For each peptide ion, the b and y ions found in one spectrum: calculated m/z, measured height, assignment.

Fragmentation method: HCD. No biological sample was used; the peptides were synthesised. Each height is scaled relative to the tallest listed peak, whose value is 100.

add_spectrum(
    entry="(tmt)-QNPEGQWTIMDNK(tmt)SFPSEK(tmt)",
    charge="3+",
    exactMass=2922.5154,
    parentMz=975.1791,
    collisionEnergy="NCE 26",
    ions=[(358.2288, 50, "b1"), (376.2757, 50, "y1"), (472.2717, 70, "b2"), (640.8843, 20, "y7 2+"), (689.4031, 100, "y4"), (697.9058, 100, "y8 2+"), (820.9396, 20, "y10 2+"), (836.4716, 30, "y5"), (877.4816, 10, "y11 2+"), (883.4471, 30, "b6"), (923.5035, 30, "y6"), (928.0054, 20, "y12 2+"), (1001.0168, 20, "b13 2+"), (1021.0450, 20, "y13 2+"), (1044.5328, 20, "b14 2+"), (1069.5264, 10, "b7"), (1113.5851, 20, "y15 2+"), (1118.0670, 20, "b15 2+"), (1170.5741, 10, "b8"), (1226.6328, 40, "y17 2+"), (1274.6307, 10, "b18 2+"), (1283.6582, 30, "b9"), (1394.8044, 10, "y8"), (1529.7256, 30, "b11")]
)

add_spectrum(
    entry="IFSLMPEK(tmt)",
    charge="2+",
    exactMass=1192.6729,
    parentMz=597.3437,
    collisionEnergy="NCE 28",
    ions=[(261.1598, 7, "b2"), (348.1918, 9, "b3"), (367.2094, 5, "y4 2+"), (376.2757, 4, "y1"), (461.2758, 5, "b4"), (505.3183, 3, "y2"), (592.3163, 5, "b5"), (602.3711, 100, "y3"), (733.4116, 17, "y4"), (933.5276, 6, "y6")]
)

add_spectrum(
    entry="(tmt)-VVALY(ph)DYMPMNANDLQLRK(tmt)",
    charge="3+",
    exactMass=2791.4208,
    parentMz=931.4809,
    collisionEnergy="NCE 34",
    ions=[(266.6920, 2, "y2 2+"), (323.2341, 3, "y3 2+"), (329.2386, 57, "b1"), (376.2757, 25, "y1"), (387.2634, 2, "y4 2+"), (428.3070, 54, "b2"), (443.8054, 70, "y5 2+"), (499.3441, 30, "b3"), (501.3189, 3, "y6 2+"), (532.3768, 3, "y2"), (558.3403, 5, "y7 2+"), (593.8589, 8, "y8 2+"), (612.4282, 22, "b4"), (645.4609, 3, "y3"), (650.8804, 9, "y9 2+"), (716.4006, 3, "y10 2+"), (764.9270, 100, "y11 2+"), (773.5195, 4, "y4"), (830.4473, 19, "y12 2+"), (855.4579, 6, "b5"), (911.9789, 49, "y13 2+"), (969.4924, 8, "y14 2+"), (970.4848, 41, "b6"), (1001.6305, 3, "y6"), (1091.0072, 8, "y15 2+"), (1115.6735, 5, "y7"), (1133.5481, 14, "b7"), (1147.5492, 8, "y16 2+"), (1183.0677, 11, "y17 2+"), (1186.7106, 3, "y8"), (1209.0835, 3, "b18 2+"), (1232.6021, 8, "y18 2+"), (1264.5886, 16, "b8"), (1300.7534, 3, "y9"), (1528.8467, 10, "y11")]
)

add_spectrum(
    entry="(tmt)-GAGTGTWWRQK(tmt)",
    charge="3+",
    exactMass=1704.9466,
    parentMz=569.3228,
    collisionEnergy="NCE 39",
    ions=[(252.6708, 3, "y2 2+"), (287.1917, 21, "b1"), (330.7213, 6, "y3 2+"), (358.2288, 19, "b2"), (376.2757, 91, "y1"), (415.2502, 23, "b3"), (423.7610, 11, "y4 2+"), (504.3343, 100, "y2"), (516.2979, 21, "b4"), (516.8007, 10, "y5 2+"), (567.3245, 4, "y6 2+"), (573.3194, 47, "b5"), (595.8352, 11, "y7 2+"), (601.8170, 36, "b9 2+"), (660.4354, 6, "y3"), (665.8463, 4, "b10 2+"), (674.3671, 96, "b6"), (710.3884, 19, "y10 2+"), (846.5147, 5, "y4"), (860.4464, 36, "b7"), (1046.5258, 7, "b8")]
)

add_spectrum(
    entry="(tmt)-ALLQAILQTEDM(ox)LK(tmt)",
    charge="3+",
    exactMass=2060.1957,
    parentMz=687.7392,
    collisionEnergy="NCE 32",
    ions=[(301.2073, 1, "b1"), (318.7012, 2, "y3 2+"), (376.2147, 4, "y4 2+"), (376.2757, 53, "y1"), (414.2914, 6, "b2"), (489.3598, 26, "y2"), (491.2599, 6, "y6 2+"), (527.3754, 12, "b3"), (555.2891, 2, "y7 2+"), (611.8312, 2, "y8 2+"), (636.3952, 14, "y3"), (655.4340, 26, "b4"), (726.4711, 100, "b5"), (751.4221, 30, "y4"), (839.5552, 74, "b6"), (880.4647, 21, "y5"), (952.6393, 36, "b7"), (981.5124, 29, "y6"), (1080.6979, 10, "b8"), (1109.5710, 12, "y7"), (1181.7455, 2, "b9"), (1222.6550, 6, "y8"), (1425.8151, 1, "b11")]
)

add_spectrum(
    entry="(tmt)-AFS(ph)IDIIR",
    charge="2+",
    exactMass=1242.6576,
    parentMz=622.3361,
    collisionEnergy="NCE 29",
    ions=[(175.1190, 49, "y1"), (288.2030, 23, "y2"), (301.2073, 22, "b1"), (401.2871, 100, "y3"), (448.2757, 12, "b2"), (516.3140, 15, "y4"), (629.3981, 35, "y5"), (843.3851, 24, "b5"), (956.4692, 18, "b6"), (1069.5532, 11, "b7")]
)

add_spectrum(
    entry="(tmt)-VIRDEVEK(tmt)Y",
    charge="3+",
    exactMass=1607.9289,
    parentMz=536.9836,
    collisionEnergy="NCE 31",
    ions=[(182.0812, 15, "y1"), (299.7155, 20, "b3 2+"), (329.2386, 15, "b1"), (357.2290, 66, "b4 2+"), (421.7503, 80, "b5 2+"), (442.3227, 19, "b2"), (471.2845, 11, "b6 2+"), (535.8058, 65, "b7 2+"), (539.3391, 94, "y2"), (584.3140, 5, "y7 2+"), (640.8560, 25, "y8 2+"), (668.3817, 100, "y3"), (713.4507, 8, "b4"), (714.4348, 7, "b8 2+"), (767.4501, 59, "y4"), (842.4933, 5, "b5"), (896.4927, 29, "y5"), (1011.5196, 15, "y6"), (1070.6044, 9, "b7")]
)

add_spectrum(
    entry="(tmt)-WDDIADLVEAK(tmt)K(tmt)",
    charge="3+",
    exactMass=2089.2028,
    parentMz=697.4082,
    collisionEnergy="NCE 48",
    ions=[(367.2704, 2, "y2 2+"), (376.2757, 46, "y1"), (402.7890, 10, "y3 2+"), (416.2495, 19, "b1"), (467.3103, 5, "y4 2+"), (516.8445, 3, "y5 2+"), (531.2765, 38, "b2"), (573.3865, 7, "y6 2+"), (630.9000, 1, "y7 2+"), (646.3034, 100, "b3"), (666.4186, 1, "y8 2+"), (733.5336, 7, "y2"), (759.3875, 17, "b4"), (780.4741, 1, "y10 2+"), (804.5707, 9, "y3"), (830.4246, 8, "b5"), (933.6133, 8, "y4"), (945.4515, 50, "b6"), (1032.6818, 3, "y5"), (1058.5356, 8, "b7"), (1145.7659, 3, "y6"), (1157.6040, 2, "b8"), (1260.7927, 1, "y7"), (1286.6466, 2, "b9"), (1331.8298, 1, "y8")]
)

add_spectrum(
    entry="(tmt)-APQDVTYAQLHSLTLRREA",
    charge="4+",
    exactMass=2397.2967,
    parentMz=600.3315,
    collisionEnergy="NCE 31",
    ions=[(301.2073, 20, "b1"), (375.1987, 1, "y3"), (465.6003, 6, "y12 3+"), (473.2774, 4, "y8 2+"), (519.9547, 11, "y13 3+"), (526.3187, 17, "b3"), (541.8069, 17, "y9 2+"), (553.6373, 9, "y14 3+"), (598.3489, 20, "y10 2+"), (641.3456, 98, "b4"), (662.3782, 40, "y11 2+"), (697.8968, 70, "y12 2+"), (740.4140, 18, "b5"), (770.9015, 6, "b12 2+"), (779.4285, 71, "y13 2+"), (829.9523, 100, "y14 2+"), (841.4617, 13, "b6"), (879.4865, 8, "y15 2+"), (936.9999, 8, "y16 2+"), (1004.5250, 2, "b7"), (1075.5621, 1, "b8")]
)

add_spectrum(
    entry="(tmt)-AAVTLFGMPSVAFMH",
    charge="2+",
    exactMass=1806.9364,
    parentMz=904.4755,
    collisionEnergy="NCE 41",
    ions=[(156.0768, 100, "y1"), (287.1172, 23, "y2"), (301.2073, 18, "b1"), (372.2444, 34, "b2"), (434.1856, 6, "y3"), (471.3128, 35, "b3"), (505.2228, 5, "y4"), (572.3605, 47, "b4"), (604.2912, 1, "y5"), (685.4446, 42, "b5"), (788.3760, 2, "y7"), (832.5130, 21, "b6"), (889.5345, 68, "b7"), (1020.5750, 20, "b8"), (1204.6598, 2, "b10")]
)

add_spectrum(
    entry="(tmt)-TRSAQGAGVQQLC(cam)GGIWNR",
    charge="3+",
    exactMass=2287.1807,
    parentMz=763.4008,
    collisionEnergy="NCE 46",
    ions=[(175.1190, 72, "y1"), (244.1631, 9, "b2 2+"), (289.1619, 23, "y2"), (323.1977, 8, "b4 2+"), (331.2179, 7, "b1"), (387.2270, 12, "b5 2+"), (415.7377, 21, "b6 2+"), (451.2563, 40, "b7 2+"), (475.2412, 23, "y3"), (479.7670, 100, "b8 2+"), (487.3190, 8, "b2"), (529.3012, 34, "b9 2+"), (588.3253, 9, "y4"), (593.3305, 37, "b10 2+"), (657.3598, 17, "b11 2+"), (702.3682, 48, "y6"), (713.9019, 6, "b12 2+"), (773.4467, 7, "b5"), (830.4682, 12, "b6"), (862.3988, 49, "y7"), (901.5053, 11, "b7"), (958.5267, 51, "b8"), (975.4829, 31, "y8"), (1057.5952, 11, "b9"), (1103.5415, 7, "y9"), (1185.6538, 10, "b10")]
)

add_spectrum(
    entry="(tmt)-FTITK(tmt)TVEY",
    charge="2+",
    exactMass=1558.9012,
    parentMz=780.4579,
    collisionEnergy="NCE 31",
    ions=[(377.2386, 23, "b1"), (478.2863, 17, "b2"), (525.3416, 19, "b5 2+"), (575.8654, 38, "b6 2+"), (591.3704, 15, "b3"), (625.3997, 59, "b7 2+"), (689.9210, 100, "b8 2+"), (692.4180, 10, "b4"), (868.4977, 10, "y5"), (969.5454, 22, "y6"), (1049.6759, 2, "b5"), (1082.6295, 12, "y7"), (1183.6771, 26, "y8")]
)